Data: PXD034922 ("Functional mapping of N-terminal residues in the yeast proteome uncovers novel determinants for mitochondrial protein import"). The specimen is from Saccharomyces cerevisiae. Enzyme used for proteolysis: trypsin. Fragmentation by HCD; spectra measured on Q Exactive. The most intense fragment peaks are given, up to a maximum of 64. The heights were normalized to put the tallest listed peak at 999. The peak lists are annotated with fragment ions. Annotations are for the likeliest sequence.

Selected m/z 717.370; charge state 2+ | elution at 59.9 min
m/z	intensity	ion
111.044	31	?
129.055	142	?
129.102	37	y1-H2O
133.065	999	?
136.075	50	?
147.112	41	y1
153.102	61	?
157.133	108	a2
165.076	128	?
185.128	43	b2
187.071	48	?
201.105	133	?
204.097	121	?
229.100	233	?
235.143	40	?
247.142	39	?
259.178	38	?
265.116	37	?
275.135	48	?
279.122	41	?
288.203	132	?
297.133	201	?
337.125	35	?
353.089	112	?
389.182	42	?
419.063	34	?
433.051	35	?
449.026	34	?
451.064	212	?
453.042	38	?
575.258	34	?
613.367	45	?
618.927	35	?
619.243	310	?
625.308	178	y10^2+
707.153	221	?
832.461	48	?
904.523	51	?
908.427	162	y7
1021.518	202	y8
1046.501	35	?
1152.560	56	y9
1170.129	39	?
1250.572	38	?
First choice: ALPMLEQVEFEK
Estimated probability: 0.90
Mods: none | Formula: C65H104N14O20S | Calculated monoisotopic mass: 1432.7272 Da | Bond coverage: 5 of 11 | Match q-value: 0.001 | From protein: Mediator of RNA polymerase II transcription subunit 4 (MED4, Q12343) | Location: 127-138 | Residues the ladder does not order: A1-L2, E6-E11